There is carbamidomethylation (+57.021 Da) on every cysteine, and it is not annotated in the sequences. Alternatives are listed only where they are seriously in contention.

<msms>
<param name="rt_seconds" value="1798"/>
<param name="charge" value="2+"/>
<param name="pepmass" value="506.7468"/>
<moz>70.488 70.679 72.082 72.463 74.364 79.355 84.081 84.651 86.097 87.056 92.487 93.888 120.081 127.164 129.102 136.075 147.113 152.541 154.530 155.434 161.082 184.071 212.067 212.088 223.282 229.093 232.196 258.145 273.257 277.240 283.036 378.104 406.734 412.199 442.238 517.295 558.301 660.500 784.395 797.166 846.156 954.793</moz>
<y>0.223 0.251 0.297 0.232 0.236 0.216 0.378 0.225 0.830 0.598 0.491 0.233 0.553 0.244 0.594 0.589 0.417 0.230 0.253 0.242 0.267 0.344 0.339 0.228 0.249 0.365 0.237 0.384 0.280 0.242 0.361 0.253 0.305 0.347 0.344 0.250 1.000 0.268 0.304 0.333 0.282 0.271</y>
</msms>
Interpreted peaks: 558.301 y4; 87.056 a1; 129.102 y1-18; 147.113 y1; 258.145 y2-17; 84.081 imm(K-17); 229.093 b2; 412.199 internal PWQ; 212.067 b2-17; 784.395 y6
Suggested sequence: NNPEPWQK
Confidence: 0.90
Competing matches: none
Modifications: none
Calculated monoisotopic mass: 1011.4774 Da
Error: +1.6 ppm
Explained intensity: 32%
Bonds covered: 3 of 7

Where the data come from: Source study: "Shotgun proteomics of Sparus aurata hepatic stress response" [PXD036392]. Species of origin: Sparus aurata. The sample was digested using trypsin. Instrument: Q Exactive.